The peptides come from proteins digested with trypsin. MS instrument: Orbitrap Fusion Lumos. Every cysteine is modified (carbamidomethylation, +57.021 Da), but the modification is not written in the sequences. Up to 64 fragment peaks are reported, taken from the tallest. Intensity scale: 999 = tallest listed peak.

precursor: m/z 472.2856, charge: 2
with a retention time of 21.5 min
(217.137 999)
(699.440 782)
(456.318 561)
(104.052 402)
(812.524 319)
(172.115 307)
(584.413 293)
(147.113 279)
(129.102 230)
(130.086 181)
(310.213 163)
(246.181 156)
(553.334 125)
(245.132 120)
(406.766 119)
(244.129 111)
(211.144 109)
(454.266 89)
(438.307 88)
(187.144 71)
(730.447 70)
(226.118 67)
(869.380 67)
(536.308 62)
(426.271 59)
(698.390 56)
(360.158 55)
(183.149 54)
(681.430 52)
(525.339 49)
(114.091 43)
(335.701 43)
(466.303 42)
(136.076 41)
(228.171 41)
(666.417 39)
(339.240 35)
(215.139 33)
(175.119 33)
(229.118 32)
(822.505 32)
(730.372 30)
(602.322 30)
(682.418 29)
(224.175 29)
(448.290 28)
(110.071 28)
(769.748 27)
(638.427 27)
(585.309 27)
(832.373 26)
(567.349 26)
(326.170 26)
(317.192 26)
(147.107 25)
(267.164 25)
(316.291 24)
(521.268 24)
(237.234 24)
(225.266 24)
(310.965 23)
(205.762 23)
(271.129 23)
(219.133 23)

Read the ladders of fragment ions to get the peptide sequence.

The neutral mass is 942.557 Da for the 2+ precursor at m/z 472.2856.

y ions in order from the C-terminus, measured from water plus a proton (19.018):
y1 147.113: +128.095 = K
y2 246.181: +99.068 = V
y4 456.318: +210.137 = a gap that fits L/I + P (order open)
y5 584.413: +128.095 = K
y6 699.440: +115.027 = D
y7 812.524: +113.084 = L/I
Delta mass, final y ion to intact peptide (MH+): 131.04 = M

Here is the b series, read from the N-terminus and starting from a proton (1.007):
b2 245.132: +244.125 = a gap that fits F + P, or L/I + M (order open)
b3 360.158: +115.026 = D
b5 585.309: +225.151 = a gap that fits K + P (order open)
b6 698.390: +113.081 = L/I
Step from the final b ion to the whole peptide (MH+ - H2O): 227.16 = a gap that fits K + V (order open)

b 585.309 plus y 456.318 differs from the neutral mass plus two protons by 97.06 = P

The peptide assignment is MIDKPIVK, for which the calculated mass is 942.557 Da. The ladders do not distinguish L from I.

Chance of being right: 99%
Interpreted peaks: {"217.14": "a2", "699.44": "y6", "456.32": "y4", "104.05": "imm M", "812.52": "y7", "584.41": "y5", "147.11": "y1", "129.10": "y1-H2O", "130.09": "y1-NH3", "310.21": "internal PIV", "246.18": "y2", "245.13": "b2", "406.77": "y7 2+", "244.13": "internal DK", "211.14": "internal PI", "454.27": "internal IDKP", "438.31": "y4-H2O", "698.39": "b6", "360.16": "b3", "183.15": "internal PI-CO", "681.43": "y6-H2O", "228.17": "y2-H2O", "339.24": "internal KPI", "229.12": "internal ID", "682.42": "y6-NH3", "585.31": "b5"}